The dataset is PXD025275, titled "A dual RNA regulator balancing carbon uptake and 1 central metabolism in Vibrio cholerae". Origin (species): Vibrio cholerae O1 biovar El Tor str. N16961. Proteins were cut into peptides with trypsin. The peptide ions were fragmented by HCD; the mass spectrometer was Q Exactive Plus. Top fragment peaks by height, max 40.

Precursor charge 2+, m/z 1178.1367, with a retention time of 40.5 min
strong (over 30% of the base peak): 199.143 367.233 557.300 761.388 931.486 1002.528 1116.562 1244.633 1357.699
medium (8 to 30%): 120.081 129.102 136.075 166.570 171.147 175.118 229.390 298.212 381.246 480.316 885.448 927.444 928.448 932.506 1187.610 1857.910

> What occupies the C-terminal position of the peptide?
R (arginine).

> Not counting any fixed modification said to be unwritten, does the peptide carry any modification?
Modifications to report: none.

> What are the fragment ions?
y1 +R: 175.12
y5: 557.30
y7 +GF: 761.39
y9 +GL: 931.49
y10 +A: 1002.53
y11 +N: 1116.56
y12 +A: 1187.61
y13 +G: 1244.63
y14 +L: 1357.70
y19: 1857.91
b2 +VV: 199.14
b3 +V: 298.21
b9: 885.45
b4-H2O: 367.23
b5-H2O: 480.32
a2: 171.15
immonium F: 120.08

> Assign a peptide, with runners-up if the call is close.
- VVVSIGENSLLGANAGLGFPLGDR: very high

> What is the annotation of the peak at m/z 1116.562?
The m/z 1116.562 peak is y11, meaning the last 11 residues (NAGLGFPLGDR), charge 1+.